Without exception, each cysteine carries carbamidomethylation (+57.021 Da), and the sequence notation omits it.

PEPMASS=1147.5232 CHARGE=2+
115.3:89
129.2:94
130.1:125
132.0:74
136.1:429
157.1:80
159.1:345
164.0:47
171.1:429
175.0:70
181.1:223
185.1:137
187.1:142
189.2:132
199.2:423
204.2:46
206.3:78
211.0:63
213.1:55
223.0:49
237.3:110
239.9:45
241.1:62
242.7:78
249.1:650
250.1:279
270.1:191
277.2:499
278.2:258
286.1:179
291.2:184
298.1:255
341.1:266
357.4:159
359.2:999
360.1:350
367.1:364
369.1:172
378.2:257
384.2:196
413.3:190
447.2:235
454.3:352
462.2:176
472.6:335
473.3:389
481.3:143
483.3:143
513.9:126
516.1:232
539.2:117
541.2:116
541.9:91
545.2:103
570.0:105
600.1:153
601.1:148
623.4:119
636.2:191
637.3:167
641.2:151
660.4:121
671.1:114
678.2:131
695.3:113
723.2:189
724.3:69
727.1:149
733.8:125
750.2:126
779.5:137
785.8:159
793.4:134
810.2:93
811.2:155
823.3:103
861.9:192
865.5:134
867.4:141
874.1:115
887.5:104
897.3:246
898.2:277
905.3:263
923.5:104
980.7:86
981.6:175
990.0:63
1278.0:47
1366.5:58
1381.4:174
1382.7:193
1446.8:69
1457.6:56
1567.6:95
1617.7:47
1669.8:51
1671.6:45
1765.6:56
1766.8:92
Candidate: LYTSPTWSQSVM[Oxidation]SSSYNPSR
Estimated confidence: very strong, 98%
PTMs: oxidation on M12 | Theoretical neutral mass: 2293.0321 Da | Matched intensity: 26% | Neutral mass: 2293.032 Da | Stretches of unproven order: L1-Y2, S4-S15, P18-R20
Peak identities:
ion	m/z
imm Y	136.1
y(1)-H2O	157.1
imm W	159.1
a(2)	249.1
b(2)	277.2
y(3)	359.2
y(3) 13C	360.1
b(3)	378.2
b(4)-H2O	447.2
y(4)	473.3
y(5)	636.2
y(7)-NH3	793.4

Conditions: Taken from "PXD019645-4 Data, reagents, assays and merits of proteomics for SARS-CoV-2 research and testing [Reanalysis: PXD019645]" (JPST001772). The enzyme used for digestion was trypsin. Note that the instrument was Orbitrap Fusion Lumos. Fragment m/z values are accurate only to about 0.5.